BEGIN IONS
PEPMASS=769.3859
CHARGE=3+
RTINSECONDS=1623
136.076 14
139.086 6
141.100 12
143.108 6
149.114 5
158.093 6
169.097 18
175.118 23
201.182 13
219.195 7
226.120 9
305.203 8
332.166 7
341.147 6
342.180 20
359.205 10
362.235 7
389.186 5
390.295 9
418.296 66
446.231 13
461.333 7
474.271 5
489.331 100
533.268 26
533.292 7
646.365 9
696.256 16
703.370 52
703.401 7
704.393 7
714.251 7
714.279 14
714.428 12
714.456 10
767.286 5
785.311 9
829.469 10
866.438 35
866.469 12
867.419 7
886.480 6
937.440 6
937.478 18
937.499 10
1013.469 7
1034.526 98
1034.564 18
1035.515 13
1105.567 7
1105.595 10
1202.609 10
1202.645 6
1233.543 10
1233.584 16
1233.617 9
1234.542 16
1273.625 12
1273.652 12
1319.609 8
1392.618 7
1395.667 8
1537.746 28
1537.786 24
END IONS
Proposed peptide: (+304.21)-LAPQNGGGSDAPAYGISSPSR, 99%
Calculated monoisotopic mass: 2305.1605 Da
Error: -10.7 ppm
Species: Felis catus
Residues whose order the peaks leave open: P3-Q4, N5-D10, G15-I16, P19-S20
Labelled peaks:
Imm-Y	136.076
AP-CO internal	141.100
y1-NH3	158.093
AP internal	169.097
y1	175.118
PQ internal	226.120
y3-NH3	342.180
y3	359.205
a1	390.295
b1	418.296
y4	446.231
a2	461.333
b2	489.331
y5	533.268
y7	703.370
b4	714.456
y8	866.438
y9	937.478
y10	1034.526
y11	1105.567

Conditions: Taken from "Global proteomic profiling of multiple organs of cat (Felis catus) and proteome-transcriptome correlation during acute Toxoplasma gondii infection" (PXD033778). The sample derives from Felis catus. Sample conditions: time: 7 days post-infection. The peptides result from digestion with trypsin. The measurements were made on TripleTOF 5600.